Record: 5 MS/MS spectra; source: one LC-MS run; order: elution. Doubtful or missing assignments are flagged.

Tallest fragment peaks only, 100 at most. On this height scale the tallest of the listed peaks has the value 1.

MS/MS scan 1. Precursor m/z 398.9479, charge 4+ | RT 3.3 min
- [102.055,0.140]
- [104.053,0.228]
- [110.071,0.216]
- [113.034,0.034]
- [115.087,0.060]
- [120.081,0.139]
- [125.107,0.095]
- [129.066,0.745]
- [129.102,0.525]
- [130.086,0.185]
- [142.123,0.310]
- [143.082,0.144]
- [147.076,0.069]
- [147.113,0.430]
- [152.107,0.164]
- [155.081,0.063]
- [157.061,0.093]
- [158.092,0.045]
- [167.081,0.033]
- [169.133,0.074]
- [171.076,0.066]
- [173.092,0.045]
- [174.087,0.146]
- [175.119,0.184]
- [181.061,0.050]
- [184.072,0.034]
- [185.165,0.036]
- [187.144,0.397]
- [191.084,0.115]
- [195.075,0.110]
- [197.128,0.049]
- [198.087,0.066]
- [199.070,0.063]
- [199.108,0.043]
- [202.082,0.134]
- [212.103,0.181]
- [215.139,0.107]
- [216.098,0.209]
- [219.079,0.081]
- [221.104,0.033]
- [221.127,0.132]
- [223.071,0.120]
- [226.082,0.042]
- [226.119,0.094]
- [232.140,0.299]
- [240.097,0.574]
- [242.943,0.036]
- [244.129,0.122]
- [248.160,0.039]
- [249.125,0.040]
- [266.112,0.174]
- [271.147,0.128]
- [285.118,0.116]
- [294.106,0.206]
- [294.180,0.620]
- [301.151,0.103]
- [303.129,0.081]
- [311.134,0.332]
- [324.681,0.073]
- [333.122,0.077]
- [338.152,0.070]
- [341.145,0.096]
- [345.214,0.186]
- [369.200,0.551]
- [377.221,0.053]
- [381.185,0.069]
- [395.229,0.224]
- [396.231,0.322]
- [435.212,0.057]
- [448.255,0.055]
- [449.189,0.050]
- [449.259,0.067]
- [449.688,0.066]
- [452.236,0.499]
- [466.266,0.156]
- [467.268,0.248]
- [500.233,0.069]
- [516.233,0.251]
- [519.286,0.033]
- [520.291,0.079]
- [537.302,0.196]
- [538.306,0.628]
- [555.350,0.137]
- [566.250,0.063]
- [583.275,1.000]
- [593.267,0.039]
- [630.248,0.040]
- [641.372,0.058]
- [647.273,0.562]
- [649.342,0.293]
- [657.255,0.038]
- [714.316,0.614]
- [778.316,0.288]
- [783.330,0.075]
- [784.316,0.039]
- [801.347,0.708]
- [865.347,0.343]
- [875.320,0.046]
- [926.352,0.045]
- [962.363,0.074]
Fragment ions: none
Top hit: none found

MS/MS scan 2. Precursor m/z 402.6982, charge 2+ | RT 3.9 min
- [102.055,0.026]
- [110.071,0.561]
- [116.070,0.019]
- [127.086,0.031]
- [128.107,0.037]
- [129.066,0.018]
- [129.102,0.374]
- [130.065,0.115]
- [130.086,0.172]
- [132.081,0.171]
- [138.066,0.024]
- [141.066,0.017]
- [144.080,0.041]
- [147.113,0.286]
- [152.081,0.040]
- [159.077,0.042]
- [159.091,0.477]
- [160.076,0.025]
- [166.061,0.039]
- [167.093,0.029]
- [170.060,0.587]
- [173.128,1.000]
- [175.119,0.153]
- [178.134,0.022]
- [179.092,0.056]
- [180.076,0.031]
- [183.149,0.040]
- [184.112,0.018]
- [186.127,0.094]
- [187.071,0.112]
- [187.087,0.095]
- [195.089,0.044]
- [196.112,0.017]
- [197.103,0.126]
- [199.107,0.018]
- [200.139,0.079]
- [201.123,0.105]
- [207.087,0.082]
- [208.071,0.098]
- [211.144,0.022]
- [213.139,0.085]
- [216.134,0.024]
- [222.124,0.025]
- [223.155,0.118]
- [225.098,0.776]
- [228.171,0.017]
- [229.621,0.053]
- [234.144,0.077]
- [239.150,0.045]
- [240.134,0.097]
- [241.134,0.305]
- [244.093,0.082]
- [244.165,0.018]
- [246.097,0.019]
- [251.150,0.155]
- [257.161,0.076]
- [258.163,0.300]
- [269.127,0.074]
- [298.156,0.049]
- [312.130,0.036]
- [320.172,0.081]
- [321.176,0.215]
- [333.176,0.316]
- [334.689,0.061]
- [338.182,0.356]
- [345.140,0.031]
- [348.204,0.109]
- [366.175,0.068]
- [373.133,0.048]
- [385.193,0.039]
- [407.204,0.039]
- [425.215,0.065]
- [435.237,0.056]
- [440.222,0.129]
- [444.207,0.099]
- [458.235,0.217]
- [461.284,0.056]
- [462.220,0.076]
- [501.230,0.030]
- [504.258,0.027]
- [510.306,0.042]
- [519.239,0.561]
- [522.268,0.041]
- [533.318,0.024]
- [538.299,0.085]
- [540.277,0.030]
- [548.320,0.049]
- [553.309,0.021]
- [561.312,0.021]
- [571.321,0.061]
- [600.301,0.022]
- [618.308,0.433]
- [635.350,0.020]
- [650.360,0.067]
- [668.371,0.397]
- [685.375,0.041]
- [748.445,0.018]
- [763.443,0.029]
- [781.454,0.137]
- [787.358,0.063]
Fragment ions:
* 102.06 = immonium E
* 129.10 = y1-H2O
* 130.09 = y1-NH3
* 147.11 = y1
* 159.09 = immonium W
* 244.09 = int GEG
* 333.18 = y3
* 373.13 = int GEGE
* 444.21 = y4-H2O
* 462.22 = y4
* 501.23 = y5-H2O
* 519.24 = y5
* 600.30 = y6-H2O
* 618.31 = y6
Top hit: WVGEGEK, 95%

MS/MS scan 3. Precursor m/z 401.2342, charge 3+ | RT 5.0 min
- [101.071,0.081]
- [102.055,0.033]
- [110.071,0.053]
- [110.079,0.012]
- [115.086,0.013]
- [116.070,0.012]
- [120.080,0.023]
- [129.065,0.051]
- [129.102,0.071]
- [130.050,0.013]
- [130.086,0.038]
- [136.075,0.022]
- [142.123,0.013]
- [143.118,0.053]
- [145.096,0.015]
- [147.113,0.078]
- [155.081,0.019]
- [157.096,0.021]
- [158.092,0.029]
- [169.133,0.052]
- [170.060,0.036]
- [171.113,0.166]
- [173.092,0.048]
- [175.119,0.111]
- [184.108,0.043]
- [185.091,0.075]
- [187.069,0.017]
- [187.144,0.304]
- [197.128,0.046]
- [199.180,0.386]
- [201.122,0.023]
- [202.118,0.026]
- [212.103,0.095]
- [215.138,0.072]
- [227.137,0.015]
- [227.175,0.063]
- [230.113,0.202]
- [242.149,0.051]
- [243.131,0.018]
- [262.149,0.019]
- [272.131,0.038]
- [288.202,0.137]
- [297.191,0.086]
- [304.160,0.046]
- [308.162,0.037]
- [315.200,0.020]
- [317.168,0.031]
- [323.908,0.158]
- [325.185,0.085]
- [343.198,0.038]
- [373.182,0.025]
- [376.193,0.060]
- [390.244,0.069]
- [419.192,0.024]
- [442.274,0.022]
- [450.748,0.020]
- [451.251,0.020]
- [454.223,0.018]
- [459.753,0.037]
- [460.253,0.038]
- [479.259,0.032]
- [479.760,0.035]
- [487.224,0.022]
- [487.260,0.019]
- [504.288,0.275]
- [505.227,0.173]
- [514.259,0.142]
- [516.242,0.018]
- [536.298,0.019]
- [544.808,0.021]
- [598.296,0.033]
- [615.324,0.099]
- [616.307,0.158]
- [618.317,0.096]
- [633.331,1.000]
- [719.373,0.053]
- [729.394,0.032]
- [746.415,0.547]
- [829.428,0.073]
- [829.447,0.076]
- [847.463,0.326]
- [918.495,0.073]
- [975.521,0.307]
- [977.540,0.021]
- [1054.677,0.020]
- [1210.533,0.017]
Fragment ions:
* 102.06 = immonium E
* 143.12 = a2
* 158.09 = y1-NH3
* 171.11 = b2
* 175.12 = y1
* 262.15 = y2
* 308.16 = y5-H2O 2+
* 317.17 = y5 2+
* 376.19 = y3
* 450.75 = y8-H2O 2+
* 451.25 = y8-H2O 2+ M+1
* 459.75 = y8 2+
* 460.25 = y8 2+ M+1
* 487.22 = y4-H2O
* 505.23 = y4
* 615.32 = y5-H2O
* 616.31 = y5-NH3
* 633.33 = y5
* 918.50 = y8
Top hit: AVLLATKENSR, 90%

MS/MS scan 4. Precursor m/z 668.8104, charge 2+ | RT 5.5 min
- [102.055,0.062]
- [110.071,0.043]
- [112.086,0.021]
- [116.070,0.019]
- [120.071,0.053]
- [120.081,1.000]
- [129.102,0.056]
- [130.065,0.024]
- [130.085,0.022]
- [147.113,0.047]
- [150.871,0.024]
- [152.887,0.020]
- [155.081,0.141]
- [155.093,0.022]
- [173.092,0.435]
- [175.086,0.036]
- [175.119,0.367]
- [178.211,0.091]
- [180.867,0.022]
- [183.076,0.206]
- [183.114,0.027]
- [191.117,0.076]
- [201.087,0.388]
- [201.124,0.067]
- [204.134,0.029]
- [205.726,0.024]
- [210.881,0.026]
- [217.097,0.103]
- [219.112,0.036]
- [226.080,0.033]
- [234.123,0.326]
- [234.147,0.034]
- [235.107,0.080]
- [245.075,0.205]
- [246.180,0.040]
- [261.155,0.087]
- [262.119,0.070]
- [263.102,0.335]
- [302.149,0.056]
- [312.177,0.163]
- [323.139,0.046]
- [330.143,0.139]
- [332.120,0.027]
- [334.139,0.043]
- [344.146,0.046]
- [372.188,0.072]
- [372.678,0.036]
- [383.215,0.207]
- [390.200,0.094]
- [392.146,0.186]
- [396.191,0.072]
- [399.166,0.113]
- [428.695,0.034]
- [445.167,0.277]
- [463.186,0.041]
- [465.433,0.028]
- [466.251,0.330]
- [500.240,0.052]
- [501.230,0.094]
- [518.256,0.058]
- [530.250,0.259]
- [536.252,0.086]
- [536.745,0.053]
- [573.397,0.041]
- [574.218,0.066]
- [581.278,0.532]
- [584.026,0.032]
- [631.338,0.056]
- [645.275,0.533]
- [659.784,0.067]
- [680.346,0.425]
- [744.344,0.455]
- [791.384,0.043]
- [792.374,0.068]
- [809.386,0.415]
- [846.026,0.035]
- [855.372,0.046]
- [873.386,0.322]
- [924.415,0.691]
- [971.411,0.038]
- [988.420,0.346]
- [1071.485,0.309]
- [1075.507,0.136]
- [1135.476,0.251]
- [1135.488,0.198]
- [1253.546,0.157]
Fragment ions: none
Top hit: no reliable match
Part of the spectrum fits: EAFDEVDM[+15.9949]AHR, 2+, precursor 668.29. Ions: y1 175.12, b2 201.09, y2 312.18, y3 383.22, y4 530.25, y5 645.28, y6 744.34, y7 873.39, y8 988.42, y9 1135.49

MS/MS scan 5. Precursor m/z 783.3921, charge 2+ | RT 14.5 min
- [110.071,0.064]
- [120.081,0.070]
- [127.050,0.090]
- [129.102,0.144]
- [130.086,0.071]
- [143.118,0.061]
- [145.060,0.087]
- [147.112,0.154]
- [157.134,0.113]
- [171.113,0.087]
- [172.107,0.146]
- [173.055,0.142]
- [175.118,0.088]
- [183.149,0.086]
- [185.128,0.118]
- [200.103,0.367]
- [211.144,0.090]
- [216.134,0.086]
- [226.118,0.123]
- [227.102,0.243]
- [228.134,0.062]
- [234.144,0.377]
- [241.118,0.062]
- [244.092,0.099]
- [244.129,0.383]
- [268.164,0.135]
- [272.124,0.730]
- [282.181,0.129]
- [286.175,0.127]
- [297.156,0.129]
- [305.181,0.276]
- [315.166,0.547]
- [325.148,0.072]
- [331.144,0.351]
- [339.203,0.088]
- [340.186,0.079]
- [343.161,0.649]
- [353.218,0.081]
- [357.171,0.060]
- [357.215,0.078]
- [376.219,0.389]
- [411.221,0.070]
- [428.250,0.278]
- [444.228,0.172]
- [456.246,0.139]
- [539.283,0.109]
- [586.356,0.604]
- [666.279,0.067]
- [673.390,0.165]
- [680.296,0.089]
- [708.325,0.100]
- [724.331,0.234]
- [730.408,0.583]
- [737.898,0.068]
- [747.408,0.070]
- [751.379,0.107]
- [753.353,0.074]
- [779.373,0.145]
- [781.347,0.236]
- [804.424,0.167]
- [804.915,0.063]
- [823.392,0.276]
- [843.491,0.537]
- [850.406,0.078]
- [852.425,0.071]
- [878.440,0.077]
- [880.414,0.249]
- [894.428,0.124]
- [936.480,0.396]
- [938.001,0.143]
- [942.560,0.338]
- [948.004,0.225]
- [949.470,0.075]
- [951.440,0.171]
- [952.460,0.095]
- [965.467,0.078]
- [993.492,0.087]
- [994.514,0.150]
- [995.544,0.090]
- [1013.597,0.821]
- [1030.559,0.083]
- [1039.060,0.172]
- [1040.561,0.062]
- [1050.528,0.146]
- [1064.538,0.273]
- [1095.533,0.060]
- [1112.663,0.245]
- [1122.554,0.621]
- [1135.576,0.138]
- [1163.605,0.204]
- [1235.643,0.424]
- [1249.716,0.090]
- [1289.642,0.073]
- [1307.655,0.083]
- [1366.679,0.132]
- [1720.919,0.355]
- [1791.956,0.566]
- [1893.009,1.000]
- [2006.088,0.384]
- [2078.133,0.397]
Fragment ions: none
Top hit: unidentified

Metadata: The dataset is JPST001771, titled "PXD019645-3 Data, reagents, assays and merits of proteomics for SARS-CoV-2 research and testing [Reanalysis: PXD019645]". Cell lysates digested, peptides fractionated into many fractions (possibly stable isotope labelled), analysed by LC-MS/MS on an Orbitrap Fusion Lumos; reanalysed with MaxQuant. Proteolysis was carried out with trypsin. Which instrument? Orbitrap Fusion Lumos.